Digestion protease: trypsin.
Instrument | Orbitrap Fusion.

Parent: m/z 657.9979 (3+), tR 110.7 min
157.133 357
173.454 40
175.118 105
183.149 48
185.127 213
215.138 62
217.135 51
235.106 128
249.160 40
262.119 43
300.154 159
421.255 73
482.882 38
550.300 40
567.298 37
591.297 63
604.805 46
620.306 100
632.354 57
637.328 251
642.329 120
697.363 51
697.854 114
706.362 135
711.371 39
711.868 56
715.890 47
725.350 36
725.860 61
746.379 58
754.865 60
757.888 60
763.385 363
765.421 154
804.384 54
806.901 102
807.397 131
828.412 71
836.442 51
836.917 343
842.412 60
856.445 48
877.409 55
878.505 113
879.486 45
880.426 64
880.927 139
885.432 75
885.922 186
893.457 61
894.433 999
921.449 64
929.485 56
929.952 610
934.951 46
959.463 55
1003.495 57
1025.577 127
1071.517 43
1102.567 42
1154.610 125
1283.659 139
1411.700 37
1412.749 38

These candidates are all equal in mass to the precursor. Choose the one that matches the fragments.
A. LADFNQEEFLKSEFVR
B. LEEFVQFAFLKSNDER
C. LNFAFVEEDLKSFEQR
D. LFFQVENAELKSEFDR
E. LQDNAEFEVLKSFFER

Choice A (LADFNQEEFLKSEFVR). Count the b and y ions that match: 18 for A, 4 for B, 3 for C, 3 for D and 4 for E.

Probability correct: 0.99
Annotated peaks: 157.133 (a2); 175.118 (y1); 185.127 (b2); 262.119 (internal FN); 300.154 (b3); 421.255 (y3); 550.300 (y4); 620.306 (y5-17); 637.328 (y5); 642.329 (y10(2+)); 697.363 (y11-18(2+)); 697.854 (y11-17(2+)); 706.362 (y11(2+)); 754.865 (y12-17(2+)); 763.385 (y12(2+)); 765.421 (y6); 828.412 (y13-17(2+)); 836.917 (y13(2+)); 878.505 (y7); 885.432 (y14-18(2+)); 885.922 (y14-17(2+)); 894.433 (y14(2+)); 929.952 (y15(2+)); 1025.577 (y8); 1154.610 (y9); 1283.659 (y10); 1411.700 (y11)